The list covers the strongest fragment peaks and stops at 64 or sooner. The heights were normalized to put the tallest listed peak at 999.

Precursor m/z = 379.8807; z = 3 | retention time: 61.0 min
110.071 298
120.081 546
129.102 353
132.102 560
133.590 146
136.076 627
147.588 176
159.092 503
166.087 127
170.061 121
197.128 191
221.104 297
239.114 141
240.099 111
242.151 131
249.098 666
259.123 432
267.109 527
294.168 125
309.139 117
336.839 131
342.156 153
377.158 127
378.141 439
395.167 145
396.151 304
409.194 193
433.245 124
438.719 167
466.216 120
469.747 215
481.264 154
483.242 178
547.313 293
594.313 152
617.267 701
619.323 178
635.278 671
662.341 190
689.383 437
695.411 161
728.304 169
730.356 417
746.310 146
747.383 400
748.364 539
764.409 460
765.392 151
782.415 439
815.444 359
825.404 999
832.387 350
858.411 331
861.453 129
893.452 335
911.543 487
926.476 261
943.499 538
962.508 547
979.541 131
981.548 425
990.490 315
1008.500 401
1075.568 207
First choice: EHEKLQQLL
Conf.: 0.99
Next best: none
Elemental formula: C50H84N14O16
Theoretical neutral mass: 1136.6190 Da
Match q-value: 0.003
Protein: Ribosomal RNA processing protein 36 homolog (RRP36, Q96EU6)
Location: 164-172
Species: Homo sapiens
Precursor neutral mass: 1136.620 Da
Order not fixed by the main ion series: E1-H2, K4-Q6
Labelled peaks: imm H at 110.071, y_1 at 132.102, a_2 at 239.114, b_2-18 at 249.098, b_2 at 267.109, b_3-18 at 378.141, b_3 at 396.151, b_7-17(2+) at 438.719, b_5-18 at 619.323, b_6-18 at 747.383, b_6-17 at 748.364, b_6 at 765.392, b_7 at 893.452

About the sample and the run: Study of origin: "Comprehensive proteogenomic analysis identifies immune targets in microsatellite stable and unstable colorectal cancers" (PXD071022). The analysed material came from Homo sapiens. Recorded for this sample: material: primary tumor tissue (colon); clinical group: colorectal adenocarcinoma; extract: HLA class I peptides (W6/32 immunoprecipitation). The peptides under study were measured in the absence of a protease digestion step. Acquired on Orbitrap Ascend.